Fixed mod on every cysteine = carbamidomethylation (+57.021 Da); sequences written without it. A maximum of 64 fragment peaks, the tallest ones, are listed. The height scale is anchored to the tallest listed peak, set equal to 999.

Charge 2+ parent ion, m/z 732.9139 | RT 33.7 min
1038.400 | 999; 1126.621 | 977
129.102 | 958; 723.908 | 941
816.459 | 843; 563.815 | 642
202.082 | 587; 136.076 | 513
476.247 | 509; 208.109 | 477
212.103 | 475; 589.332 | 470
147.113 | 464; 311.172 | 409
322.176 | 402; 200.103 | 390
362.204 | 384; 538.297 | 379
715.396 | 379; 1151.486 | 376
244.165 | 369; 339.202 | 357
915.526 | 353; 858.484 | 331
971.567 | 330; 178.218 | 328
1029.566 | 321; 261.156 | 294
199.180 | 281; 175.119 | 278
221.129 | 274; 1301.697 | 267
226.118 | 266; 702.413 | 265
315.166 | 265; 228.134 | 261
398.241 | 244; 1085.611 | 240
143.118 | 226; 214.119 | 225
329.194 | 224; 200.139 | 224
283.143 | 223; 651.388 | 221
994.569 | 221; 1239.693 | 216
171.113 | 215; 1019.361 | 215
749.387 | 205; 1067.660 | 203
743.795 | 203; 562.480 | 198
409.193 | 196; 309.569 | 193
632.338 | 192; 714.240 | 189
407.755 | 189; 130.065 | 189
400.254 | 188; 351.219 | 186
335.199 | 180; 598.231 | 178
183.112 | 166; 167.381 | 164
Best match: QPLPNVNIINTNK
Estimated probability: 0.99
Next best: none in contention
Modified residues: none
Molecular formula: C64H109N19O20
Precursor mass error: +2.5 ppm
Cleavages seen: 11 of 12
From protein: CarboxypepD_reg-like domain-containing protein (Fjoh_2401, A5FH87)
Residues: 40-52
Taxon: Flavobacterium johnsoniae
Order not fixed by the main ion series: Q1-P2
Fragment ions:
| m/z | ion |
|---|---|
| 147.113 | y1 |
| 261.156 | y2 |
| 362.204 | y3 |
| 476.247 | y4 |
| 589.332 | y5 |
| 702.413 | y6 |
| 816.459 | y7 |
| 915.526 | y8 |
| 1029.566 | y9 |
| 1126.621 | y10 |
| 563.815 | y10 2+ |
| 226.118 | b2 |
| 339.202 | b3 |
| 129.102 | y1-H2O |
| 208.109 | b2-H2O |
| 322.176 | b3-NH3 |
| 632.338 | b6-NH3 |
| 858.484 | b8-H2O |
| 971.567 | b9-H2O |
| 1085.611 | b10-H2O |
| 1301.697 | b12-NH3 |
| 723.908 | p-H2O 2+ |
| 200.139 | internal-NI-CO |
| 212.103 | internal-PN |
| 214.119 | internal-NV |
| 228.134 | internal-NI |
| 311.172 | internal-PNV |
| 538.297 | internal-PNVNI |

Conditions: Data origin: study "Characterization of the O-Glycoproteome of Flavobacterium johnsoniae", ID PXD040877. This one is from Flavobacterium johnsoniae UW101. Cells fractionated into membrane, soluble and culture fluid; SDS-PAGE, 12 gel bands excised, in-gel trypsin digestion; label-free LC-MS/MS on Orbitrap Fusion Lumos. Sample conditions: strain: UW101; extract: SDS-PAGE gel bands, trypsin digest. Cleavage enzyme: trypsin. Mass spectrometer used: Orbitrap Fusion Lumos.